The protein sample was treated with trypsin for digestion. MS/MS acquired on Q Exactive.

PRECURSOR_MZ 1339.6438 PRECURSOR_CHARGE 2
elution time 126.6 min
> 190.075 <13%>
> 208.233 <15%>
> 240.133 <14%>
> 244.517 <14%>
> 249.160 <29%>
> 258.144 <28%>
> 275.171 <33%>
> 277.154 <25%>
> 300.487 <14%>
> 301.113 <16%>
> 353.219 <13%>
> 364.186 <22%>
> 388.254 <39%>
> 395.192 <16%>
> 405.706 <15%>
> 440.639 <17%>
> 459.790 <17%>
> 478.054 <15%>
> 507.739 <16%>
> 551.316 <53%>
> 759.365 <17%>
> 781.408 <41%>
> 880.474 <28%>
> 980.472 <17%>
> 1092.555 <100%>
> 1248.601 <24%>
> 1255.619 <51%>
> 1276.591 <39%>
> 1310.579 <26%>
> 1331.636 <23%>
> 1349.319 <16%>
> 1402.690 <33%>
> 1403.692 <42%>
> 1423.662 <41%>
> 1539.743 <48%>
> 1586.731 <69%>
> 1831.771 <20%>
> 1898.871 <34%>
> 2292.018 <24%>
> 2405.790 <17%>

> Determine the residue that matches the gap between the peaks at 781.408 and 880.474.
Difference 99.066, in line with valine (V) (residue mass 99.068).

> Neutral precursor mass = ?
The m/z less the proton mass (1.00728), all multiplied by 2, is 2677.273 Da.

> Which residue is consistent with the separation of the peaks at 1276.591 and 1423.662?
A difference of 147.071 is observed; it matches phenylalanine (F), residue mass 147.068.

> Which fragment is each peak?
m/z 275.171: y_2 +QK
m/z 388.254: y_3 +L
m/z 551.316: y_4 +Y
m/z 781.408: y_6 +TE
m/z 880.474: y_7 +V
m/z 1092.555: y_9 +PD
m/z 1255.619: y_10 +Y
m/z 1402.690: y_11 +F
m/z 1539.743: y_12 +H
m/z 277.154: b_2 +IY
m/z 364.186: b_3 +S
m/z 1276.591: b_11
m/z 1423.662: b_12 +F
m/z 1586.731: b_13 +Y
m/z 258.144: y_2-NH3
m/z 759.365: b_7-H2O
m/z 249.160: a_2
m/z 1248.601: a_11
m/z 301.113: int NEG
m/z 1403.692: y_11 13C

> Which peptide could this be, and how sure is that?
IYSLNEGYAQHFYPDVTEYLQK
P(correct): 99%

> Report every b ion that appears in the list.
b2, b3, b11, b12 and b13.

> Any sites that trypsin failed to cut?
None present.

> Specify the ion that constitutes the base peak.
Assignment for m/z 1092.555: y_9, i.e. the last 9 residues (PDVTEYLQK), charge 1+.

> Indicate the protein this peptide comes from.
Fructose-1,6-bisphosphatase 1 (fbp1b, A0A671VE97), residues 209 to 230.